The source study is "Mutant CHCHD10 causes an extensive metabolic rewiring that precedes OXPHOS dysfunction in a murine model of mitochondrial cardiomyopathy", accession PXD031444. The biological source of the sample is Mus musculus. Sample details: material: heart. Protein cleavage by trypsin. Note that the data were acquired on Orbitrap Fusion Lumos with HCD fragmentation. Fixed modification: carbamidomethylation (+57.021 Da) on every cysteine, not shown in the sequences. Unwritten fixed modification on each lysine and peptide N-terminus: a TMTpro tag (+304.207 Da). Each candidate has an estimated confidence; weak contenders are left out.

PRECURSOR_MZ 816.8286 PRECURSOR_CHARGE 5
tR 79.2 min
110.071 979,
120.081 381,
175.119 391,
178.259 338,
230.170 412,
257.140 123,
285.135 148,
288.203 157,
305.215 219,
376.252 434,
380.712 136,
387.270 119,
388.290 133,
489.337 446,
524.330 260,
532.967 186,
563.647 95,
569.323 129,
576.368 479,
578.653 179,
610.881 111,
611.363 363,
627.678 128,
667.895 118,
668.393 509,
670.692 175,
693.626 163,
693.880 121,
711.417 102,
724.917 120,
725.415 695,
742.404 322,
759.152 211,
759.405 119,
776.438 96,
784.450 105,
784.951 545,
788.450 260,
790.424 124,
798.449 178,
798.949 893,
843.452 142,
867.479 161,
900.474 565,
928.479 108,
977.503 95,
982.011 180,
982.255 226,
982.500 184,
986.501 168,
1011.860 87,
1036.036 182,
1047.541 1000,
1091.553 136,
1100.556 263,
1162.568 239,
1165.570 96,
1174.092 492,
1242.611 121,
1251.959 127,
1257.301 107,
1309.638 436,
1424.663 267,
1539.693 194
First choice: AISPDKDNFHFEVKDDFDFGTMSHVIR
Reliability: high, 99%
Other possibilities: none
Modified residues: only the fixed ones
Calculated monoisotopic mass: 4079.1033 Da
Error: +0.8 ppm
Matched intensity: 74%
Bond coverage: 25 of 26
Protein: NAD(P) transhydrogenase, mitochondrial (Nnt, Q61941)
Protein positions: 398-424
Protein's organism: Mus musculus
Observed mass: 4079.107 Da
Matched peaks:
110.071 979 = imm. H,
120.081 381 = imm. F,
175.119 391 = y1+,
178.259 338 = none,
230.170 412 = none,
257.140 123 = FH-CO internal,
285.135 148 = FH internal,
288.203 157 = y2+,
305.215 219 = whole tag,
376.252 434 = b1+,
380.712 136 = none,
387.270 119 = y3+,
388.290 133 = none,
489.337 446 = b2+,
524.330 260 = y4+,
532.967 186 = none,
563.647 95 = none,
569.323 129 = none,
576.368 479 = b3+,
578.653 179 = b10+++,
610.881 111 = b6++,
611.363 363 = y5+,
627.678 128 = b11+++,
667.895 118 = none,
668.393 509 = b7++,
670.692 175 = b12+++,
693.626 163 = none,
693.880 121 = none,
711.417 102 = none,
724.917 120 = none,
725.415 695 = b8++,
742.404 322 = y6+,
759.152 211 = none,
759.405 119 = none,
776.438 96 = none,
784.450 105 = none,
784.951 545 = none,
788.450 260 = b5+,
790.424 124 = none,
798.449 178 = none,
798.949 893 = b9++,
843.452 142 = y7+,
867.479 161 = b10++,
900.474 565 = y8+,
928.479 108 = none,
977.503 95 = y14-H2O++,
982.011 180 = none,
982.255 226 = none,
982.500 184 = none,
986.501 168 = y14++,
1011.860 87 = b18+++,
1036.036 182 = y15++,
1047.541 1000 = y9+,
1091.553 136 = y16-H2O++,
1100.556 263 = y16++,
1162.568 239 = y10+,
1165.570 96 = y17-NH3++,
1174.092 492 = y17++,
1242.611 121 = y18++,
1251.959 127 = none,
1257.301 107 = none,
1309.638 436 = y11+,
1424.663 267 = y12+,
1539.693 194 = y13+